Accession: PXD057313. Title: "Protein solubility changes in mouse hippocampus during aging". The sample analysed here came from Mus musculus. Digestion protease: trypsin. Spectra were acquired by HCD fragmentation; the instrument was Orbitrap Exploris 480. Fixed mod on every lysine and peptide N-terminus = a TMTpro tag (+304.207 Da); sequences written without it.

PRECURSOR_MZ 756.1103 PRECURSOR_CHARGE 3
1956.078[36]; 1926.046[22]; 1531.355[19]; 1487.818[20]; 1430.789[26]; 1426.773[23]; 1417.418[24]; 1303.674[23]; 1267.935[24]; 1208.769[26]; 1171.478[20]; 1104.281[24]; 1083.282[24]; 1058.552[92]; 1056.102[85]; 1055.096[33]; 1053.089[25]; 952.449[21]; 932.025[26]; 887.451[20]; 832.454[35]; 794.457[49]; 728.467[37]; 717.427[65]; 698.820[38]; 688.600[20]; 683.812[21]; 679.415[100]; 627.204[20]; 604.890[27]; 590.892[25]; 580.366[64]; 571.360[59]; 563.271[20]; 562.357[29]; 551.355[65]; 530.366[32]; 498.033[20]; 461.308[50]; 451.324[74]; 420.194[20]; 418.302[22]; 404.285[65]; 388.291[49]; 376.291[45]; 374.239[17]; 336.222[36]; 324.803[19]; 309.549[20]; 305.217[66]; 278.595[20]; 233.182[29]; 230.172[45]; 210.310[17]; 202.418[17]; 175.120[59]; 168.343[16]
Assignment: VFQPKPEDHEK, probability 99%
Modifications: only the fixed ones; Explained intensity: 41%; Bond coverage: 8 of 10; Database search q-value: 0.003; From protein: Large ribosomal subunit protein uL30m (Mrpl30, Q9D7N6); Residues: 45-55; Species: Mus musculus; Measured neutral mass: 2265.309 Da; Stretches of unproven order: P4-K5, P6-E7
Fragment annotation: b3 at 679.415, y6 at 1058.552, y1 at 451.324, intact tag at 305.217, b2 at 551.355, b1 at 404.285, y3 at 717.427, y2 at 580.366, y8^2 at 794.457, a1 at 376.291, y4 at 832.454, y2-H2O at 562.357, b5^2 at 604.890, b5 at 1208.769, y10^2 at 932.025